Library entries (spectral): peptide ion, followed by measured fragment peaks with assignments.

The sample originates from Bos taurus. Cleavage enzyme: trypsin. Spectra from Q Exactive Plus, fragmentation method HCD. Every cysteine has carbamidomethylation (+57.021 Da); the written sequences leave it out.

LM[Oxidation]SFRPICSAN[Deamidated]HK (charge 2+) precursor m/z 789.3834
120.0809 1 imm F
129.1025 14 y1-18
130.0862 5 y1-17
136.0619 2
136.7341 2
141.1022 2
143.8444 1
147.1129 10 y1
156.0768 13
169.0969 6
169.1330 1
175.1191 5
180.1019 8
197.1277 1 b2-64
225.0974 4
226.1194 1
228.1338 1
236.0669 1
248.1500 4
253.0932 3
261.1262 2 b2
266.1616 25 y2-18
284.1411 2
284.1721 63 y2
316.6790 2
322.1877 1
337.1869 4
381.1866 2 y3-18
399.1976 4 y3
425.7383 1
509.7878 2
558.7801 1
587.3290 4 b5-64
597.8364 2
614.2914 6
615.8057 2 y10^2
632.3556 1
633.3392 4
644.2679 2 int. PICSAN[Deamidated]
650.3647 23
652.3549 4
661.8669 2
663.3118 4
670.3331 5
672.3428 2
674.3226 5
683.8359 2
684.3326 13
692.8362 2
693.3378 21
702.3344 9
713.8304 4
715.8411 1
716.3302 10 b12^2
717.3226 2
722.3456 4
724.8499 2
725.3372 17
727.3667 1
731.3674 1
732.0411 1
732.3735 1
733.8361 1
735.3993 4
735.8914 4
739.3693 4
739.8727 6
743.8656 3
747.8781 2
748.3789 39 b6
756.8922 10
757.3854 100 p-64^2
771.3654 1
771.8723 2
772.3874 2
780.3755 30 p-18^2
821.4272 1
850.4788 4
861.4577 2 b7
864.9497 2
909.4309 4 y8-18
910.4108 1 y8-17
922.4578 5
922.9611 7
927.4380 6 y8
976.4399 1
1018.5825 2
1021.5006 1 b8
1049.4958 1
1115.5702 2 b10-64
1179.5616 4 b10
1186.6592 2
1229.5948 1
1230.5948 43 y10
1293.6060 2
1294.5963 34 b11
1317.6331 1 y11
1367.6537 4 b12-64
1385.6733 2
1432.6609 1
Estimated probability: 99%

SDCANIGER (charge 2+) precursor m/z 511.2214
129.0657 8
129.1022 48
130.0861 11
131.0815 7
133.0431 64 imm C(cam)
133.0604 11
136.0757 18
141.1023 13
143.0815 4
147.1128 16
157.0608 46
158.0923 8 y1-17
159.0913 7
167.0934 16
169.0969 16
175.0717 31 a2
175.1189 62 y1
181.0604 6
183.1127 4
185.0559 7 b2-18
186.0872 4
186.1230 13
187.0697 5
199.0712 4
201.1232 13
203.0662 38 b2
204.0811 23
211.1432 4
212.1030 4
217.0822 14
218.1496 4
220.0928 14
225.0974 7
226.1178 22
232.0750 14
240.0974 12
244.1650 9
245.0764 10
245.1238 4
253.1654 46
254.0764 12
256.0919 7
270.1924 21
272.0872 28
276.0635 8
288.2032 13
289.1871 10
297.1184 8
297.1553 8
303.1775 7
304.1611 7 y2
325.1129 8
325.1867 11
326.1445 9
331.7021 8
343.1274 13
344.1589 4 y3-17
345.0854 4 b3-18
346.1179 19 int. CAN
361.1825 90 y3
363.0967 20 b3
368.1974 13
381.1864 8
383.1649 7
385.2193 30
395.7046 9
397.2345 14
401.1846 7 y7-18^2
401.6788 4 y7-17^2
410.1916 8 y7^2
440.2388 10
442.2408 9
446.2333 4
448.2072 4
453.2158 9
453.5467 9
468.2527 10
474.2679 43 y4
475.2787 11
493.2604 7
501.7261 4
502.2308 8
503.2579 14
503.7367 9
554.3284 7
555.3315 9
568.3466 24
571.2816 16 y5-17
588.3097 97 y5
595.3202 21
620.2615 10
621.2650 14
642.3206 4 y6-17
659.3469 100 y6
662.3987 18
754.4011 8
767.3938 10
791.3691 4
793.4647 13
819.3779 73 y7
Estimated probability: 99%

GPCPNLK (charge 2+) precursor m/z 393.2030
120.0810 17
127.0867 94 a2
129.1023 68 y1-18
129.1120 3
130.0863 49 y1-17
133.0431 35 imm C(cam)
136.0757 21
147.1128 61 y1
149.0234 51
151.0277 2
152.0819 6
155.0815 47 b2
157.0973 5
158.0927 5
166.0612 5
167.0341 5
167.0807 9
167.0930 6
172.1079 13
173.1279 2
175.1189 22
179.0930 5
180.0761 3
183.1134 2
185.0917 11
187.1440 6
195.0894 9
197.1036 10
206.0922 3
207.0879 5
208.0716 16
212.1025 30
224.1030 2
225.0980 67
225.1201 2
230.0961 15
242.1858 5 y2-18
253.0932 21
257.1072 5
258.0905 19
260.1968 28 y2
262.1513 10
266.1248 4
270.0899 2
280.1655 8
281.0880 2
282.1081 7
287.1161 11 a3
297.1006 2 b3-18
298.1745 4
300.1185 5
303.1768 2
313.1856 2
315.1115 30 b3
322.1134 11
325.1872 18 int. PNL
329.2190 2
340.1248 44
347.2283 6
348.1560 7
348.6884 11
349.1881 20
354.1575 4
354.6517 2
355.1065 6
357.2130 9 y3-17
363.1616 15
364.6913 40 y6^2
369.1667 6
372.1334 15 int. CPN
374.2393 18 y3
375.2373 8
376.1618 2
378.1750 8
384.1721 7
384.6807 5
385.1699 2
391.1923 2
408.1879 2
426.2697 5
437.1766 2
444.2819 36
454.2666 5 y4-17
457.2238 7
469.1918 4
471.2927 100 y4
485.2196 12 int. CPNL
506.2006 6
524.2128 7
541.2931 2
559.3073 6
560.3105 9
582.2648 2
613.3132 9
614.3002 18 y5-17
619.2871 2
620.2875 2
631.3235 61 y5
637.2939 2
727.3514 5
Estimated probability: 99%